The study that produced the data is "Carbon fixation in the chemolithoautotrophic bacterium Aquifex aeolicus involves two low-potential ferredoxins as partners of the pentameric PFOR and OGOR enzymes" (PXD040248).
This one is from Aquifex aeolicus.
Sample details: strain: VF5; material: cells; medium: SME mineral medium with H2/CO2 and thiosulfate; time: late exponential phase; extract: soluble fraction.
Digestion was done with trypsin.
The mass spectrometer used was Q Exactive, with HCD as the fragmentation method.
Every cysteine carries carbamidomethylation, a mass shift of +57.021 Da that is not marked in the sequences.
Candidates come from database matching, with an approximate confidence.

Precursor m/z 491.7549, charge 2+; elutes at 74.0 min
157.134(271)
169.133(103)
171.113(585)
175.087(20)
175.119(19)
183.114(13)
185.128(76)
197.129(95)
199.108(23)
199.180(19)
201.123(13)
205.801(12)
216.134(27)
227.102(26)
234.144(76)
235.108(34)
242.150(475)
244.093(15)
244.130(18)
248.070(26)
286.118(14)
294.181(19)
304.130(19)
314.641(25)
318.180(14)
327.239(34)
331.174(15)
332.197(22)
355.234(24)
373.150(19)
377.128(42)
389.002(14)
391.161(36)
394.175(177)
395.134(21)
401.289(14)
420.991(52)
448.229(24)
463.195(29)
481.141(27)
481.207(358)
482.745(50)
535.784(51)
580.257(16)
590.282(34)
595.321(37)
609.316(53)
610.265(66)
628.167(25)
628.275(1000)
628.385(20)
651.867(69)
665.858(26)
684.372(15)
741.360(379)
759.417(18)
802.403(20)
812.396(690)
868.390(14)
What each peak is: 234.144 (y2 +SK); 394.175 (y3 +C); 481.207 (y4 +S); 628.275 (y5 +F); 314.641 (y5++); 741.360 (y6 +I); 812.396 (y7 +A); 171.113 (b2 +GI); 242.150 (b3 +A); 355.234 (b4 +I); 216.134 (y2-H2O); 463.195 (y4-H2O); 610.265 (y5-H2O); 327.239 (a4); 482.745 (precursor-H2O++); 157.134 (internal IA-CO); 185.128 (internal IA); 235.108 (internal FS); 248.070 (internal SC); 332.197 (internal AIF)
Best match: GIAIFSCSK [0.99]
Mods: only the fixed ones
Calculated monoisotopic mass: 981.4954 Da
Bond coverage: 6 of 8
Protein match: Uncharacterized protein (aq_199, O66578)
Position in protein: 88-96
Taxon: Aquifex aeolicus
Residues the ladder does not order: G1-I2, S8-K9